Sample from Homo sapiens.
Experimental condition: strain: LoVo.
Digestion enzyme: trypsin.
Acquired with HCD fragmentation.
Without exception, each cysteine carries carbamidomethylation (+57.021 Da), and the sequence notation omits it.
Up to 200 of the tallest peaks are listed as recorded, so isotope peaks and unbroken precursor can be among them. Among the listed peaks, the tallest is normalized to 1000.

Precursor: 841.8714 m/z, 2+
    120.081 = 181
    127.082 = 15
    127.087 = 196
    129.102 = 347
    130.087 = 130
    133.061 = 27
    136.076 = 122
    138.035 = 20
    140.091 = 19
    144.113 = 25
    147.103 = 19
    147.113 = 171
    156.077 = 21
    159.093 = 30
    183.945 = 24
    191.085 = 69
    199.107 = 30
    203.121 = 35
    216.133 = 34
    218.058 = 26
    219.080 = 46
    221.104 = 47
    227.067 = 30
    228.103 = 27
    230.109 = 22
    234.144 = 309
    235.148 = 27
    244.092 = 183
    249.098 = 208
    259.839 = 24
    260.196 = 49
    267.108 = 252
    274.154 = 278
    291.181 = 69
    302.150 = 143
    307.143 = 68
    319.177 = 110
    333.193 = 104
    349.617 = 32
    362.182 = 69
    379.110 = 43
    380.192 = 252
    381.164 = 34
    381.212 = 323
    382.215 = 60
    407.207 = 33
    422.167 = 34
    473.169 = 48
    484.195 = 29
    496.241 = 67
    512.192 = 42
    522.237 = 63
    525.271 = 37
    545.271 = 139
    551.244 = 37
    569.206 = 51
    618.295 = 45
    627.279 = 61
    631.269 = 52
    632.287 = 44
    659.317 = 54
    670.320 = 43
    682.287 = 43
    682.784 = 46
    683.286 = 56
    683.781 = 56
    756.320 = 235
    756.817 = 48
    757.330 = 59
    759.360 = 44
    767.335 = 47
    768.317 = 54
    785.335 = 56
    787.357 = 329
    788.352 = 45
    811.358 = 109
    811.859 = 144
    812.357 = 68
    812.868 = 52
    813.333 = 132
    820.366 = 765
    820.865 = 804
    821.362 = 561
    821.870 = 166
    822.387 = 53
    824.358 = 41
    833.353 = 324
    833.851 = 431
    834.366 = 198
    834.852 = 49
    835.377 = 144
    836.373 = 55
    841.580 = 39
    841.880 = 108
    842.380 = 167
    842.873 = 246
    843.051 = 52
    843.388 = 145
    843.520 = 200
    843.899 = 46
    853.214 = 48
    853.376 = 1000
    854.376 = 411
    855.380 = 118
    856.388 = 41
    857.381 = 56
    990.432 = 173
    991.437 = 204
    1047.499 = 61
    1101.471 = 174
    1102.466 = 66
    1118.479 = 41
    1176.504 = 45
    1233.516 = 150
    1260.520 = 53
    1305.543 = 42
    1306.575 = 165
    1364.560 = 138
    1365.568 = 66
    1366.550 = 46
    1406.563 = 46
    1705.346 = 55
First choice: [Carbamyl]-KFMDQHPEMDFSK
Chance of being right: 98%
Next best: nothing close
Mods: carbamylation on the N-terminus
Mass error: +3.2 ppm
Explained intensity: 41%
Bond coverage: 11 of 12
From protein: Nuclear migration protein nudC (NUDC, Q9Y266)
Protein positions: 315-327
Measured neutral mass: 1681.728 Da
Residues whose order the peaks leave open: K1-F2
Identified fragments: 120.081 is Imm-F, 129.102 is y1-H2O, 130.087 is y1-NH3, 144.113 is a1, 147.113 is y1, 216.133 is y2-H2O, 234.144 is y2, 235.148 is y2 isotope, 291.181 is a2, 302.150 is b2-NH3, 319.177 is b2, 381.212 is y3, 382.215 is y3 isotope, 473.169 is int. PEMD, 496.241 is y4, 512.192 is int. MDQH, 627.279 is y5, 682.784 is y11²⁺, 683.286 is y11²⁺ isotope, 756.320 is y6, 757.330 is y6 isotope, 813.333 is b6-NH3, 833.353 is precursor-NH3²⁺, 833.851 is precursor-NH3²⁺ isotope, 853.376 is y7, 854.376 is y7 isotope, 855.380 is y7 2nd isotope, 856.388 is y7 3rd isotope, 990.432 is y8, 991.437 is y8 isotope, 1101.471 is y9-NH3, 1102.466 is y9-NH3 isotope, 1118.479 is y9, 1233.516 is y10, 1364.560 is y11, 1365.568 is y11 isotope